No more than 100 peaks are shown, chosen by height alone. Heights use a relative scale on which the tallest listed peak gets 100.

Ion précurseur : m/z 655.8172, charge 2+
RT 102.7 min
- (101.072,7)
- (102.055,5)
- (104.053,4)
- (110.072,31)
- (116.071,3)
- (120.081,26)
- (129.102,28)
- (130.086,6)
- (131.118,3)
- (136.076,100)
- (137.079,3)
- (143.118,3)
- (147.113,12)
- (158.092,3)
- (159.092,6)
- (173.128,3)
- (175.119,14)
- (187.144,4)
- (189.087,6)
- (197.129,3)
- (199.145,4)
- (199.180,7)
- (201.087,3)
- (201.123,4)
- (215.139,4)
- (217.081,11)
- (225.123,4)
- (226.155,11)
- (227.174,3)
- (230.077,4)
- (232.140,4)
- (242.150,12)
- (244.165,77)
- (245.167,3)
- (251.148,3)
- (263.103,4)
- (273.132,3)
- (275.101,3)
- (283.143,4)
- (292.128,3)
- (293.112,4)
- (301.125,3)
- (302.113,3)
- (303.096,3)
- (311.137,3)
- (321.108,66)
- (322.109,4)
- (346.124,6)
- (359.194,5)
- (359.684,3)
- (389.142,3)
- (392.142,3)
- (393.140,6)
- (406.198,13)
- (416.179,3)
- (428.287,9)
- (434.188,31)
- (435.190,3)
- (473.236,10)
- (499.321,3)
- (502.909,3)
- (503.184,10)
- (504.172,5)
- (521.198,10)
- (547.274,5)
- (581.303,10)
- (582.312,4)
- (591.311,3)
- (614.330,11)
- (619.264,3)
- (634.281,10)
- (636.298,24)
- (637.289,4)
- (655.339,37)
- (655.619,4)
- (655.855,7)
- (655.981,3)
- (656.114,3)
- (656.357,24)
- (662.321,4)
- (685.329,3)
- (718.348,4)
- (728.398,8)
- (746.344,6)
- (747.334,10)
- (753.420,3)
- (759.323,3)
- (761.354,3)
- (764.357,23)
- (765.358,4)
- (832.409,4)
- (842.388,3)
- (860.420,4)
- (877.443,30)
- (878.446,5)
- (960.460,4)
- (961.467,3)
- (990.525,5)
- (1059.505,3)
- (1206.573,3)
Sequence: (fo)-EYLLQYNDPK (prob. 90%)
Elemental formula: C60H87N13O20 | Monoisotopic mass: 1309.6190 Da | Mass error: +0.6 ppm | Bonds covered: 8 of 9 | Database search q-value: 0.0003 | Organism: Mus musculus | Order taken from the database: E1-Y2
Fragment matches: 101.072 (imm. Q), 102.055 (imm. E), 129.102 (y1-H2O+), 130.086 (y1-NH3+), 136.076 (imm. Y), 137.079 (imm. Y isotope), 147.113 (y1+), 199.180 (internal LL-CO), 226.155 (y2-H2O+), 227.174 (internal LL), 230.077 (internal ND), 242.150 (internal LQ), 244.165 (y2+), 245.167 (y2+ isotope), 292.128 (internal QY), 293.112 (a2+), 303.096 (b2-H2O+), 321.108 (b2+), 322.109 (b2+ isotope), 359.194 (y3+), 393.140 (internal YND), 406.198 (a3+), 416.179 (b3-H2O+), 434.188 (b3+), 435.190 (b3+ isotope), 473.236 (y4+), 521.198 (internal QYND), 547.274 (b4+), 636.298 (y5+), 746.344 (y6-H2O+), 747.334 (y6-NH3+), 764.357 (y6+), 765.358 (y6+ isotope), 860.420 (y7-NH3+), 877.443 (y7+), 878.446 (y7+ isotope), 990.525 (y8+)

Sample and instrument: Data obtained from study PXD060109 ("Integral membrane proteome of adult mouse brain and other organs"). Biological source: Mus musculus. Label-free quantitative proteomics of integral membrane fractions from brain and other organs of adult wild-type mice, used to compare the abundance of calcium transport systems (PMCA, NCX, SERCA) across tissues. There is one run per tissue. The sample: genotype: wild type; material: heart; extract: integral membrane fraction (carbonate-extracted); time: adult. The sample was digested using trypsin.